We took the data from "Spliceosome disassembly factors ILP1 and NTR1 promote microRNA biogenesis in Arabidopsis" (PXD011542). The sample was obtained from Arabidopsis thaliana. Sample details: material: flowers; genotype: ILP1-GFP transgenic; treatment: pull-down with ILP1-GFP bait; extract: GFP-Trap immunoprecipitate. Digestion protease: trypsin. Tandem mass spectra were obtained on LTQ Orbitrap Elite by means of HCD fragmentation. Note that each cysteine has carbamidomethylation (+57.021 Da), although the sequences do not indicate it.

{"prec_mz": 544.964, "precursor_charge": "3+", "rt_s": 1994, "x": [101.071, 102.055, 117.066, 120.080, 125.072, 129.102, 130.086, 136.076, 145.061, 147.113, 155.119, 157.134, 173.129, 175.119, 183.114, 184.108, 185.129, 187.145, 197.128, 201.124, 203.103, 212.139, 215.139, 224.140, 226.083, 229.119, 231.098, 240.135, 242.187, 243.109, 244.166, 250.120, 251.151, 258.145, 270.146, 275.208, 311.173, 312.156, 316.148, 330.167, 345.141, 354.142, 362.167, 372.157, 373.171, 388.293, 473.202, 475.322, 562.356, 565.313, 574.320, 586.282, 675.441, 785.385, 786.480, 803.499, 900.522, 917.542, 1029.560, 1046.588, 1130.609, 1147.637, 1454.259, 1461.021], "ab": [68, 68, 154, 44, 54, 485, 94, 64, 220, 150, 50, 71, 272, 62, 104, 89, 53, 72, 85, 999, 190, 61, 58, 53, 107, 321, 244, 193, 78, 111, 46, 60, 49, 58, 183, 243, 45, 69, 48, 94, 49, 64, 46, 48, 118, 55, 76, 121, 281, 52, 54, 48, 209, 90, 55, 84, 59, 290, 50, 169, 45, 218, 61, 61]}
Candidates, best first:
1) GSLDITENQLSSLKK	very high
PTMs: none
Formula: C69H121N19O26
Matched intensity: 49%
Bond coverage: 13 of 14
Observed mass: 1631.870 Da
Order not fixed by the main ion series: G1-S2
Labelled peaks:
101.07 → Imm-Q
102.06 → Imm-E
117.07 → a2
129.10 → y1-H2O
130.09 → y1-NH3
145.06 → b2
147.11 → y1
240.14 → b3-H2O
258.15 → b3
275.21 → y2
312.16 → internal DIT-H2O
330.17 → internal DIT
345.14 → internal TEN
373.17 → b4
388.29 → y3
473.20 → internal TENQ
475.32 → y4
562.36 → y5
565.31 → y10-H2O^2
574.32 → y10^2
675.44 → y6
786.48 → y7-NH3
803.50 → y7
900.52 → y8-NH3
917.54 → y8
1029.56 → y9-NH3
1046.59 → y9
1130.61 → y10-NH3
1147.64 → y10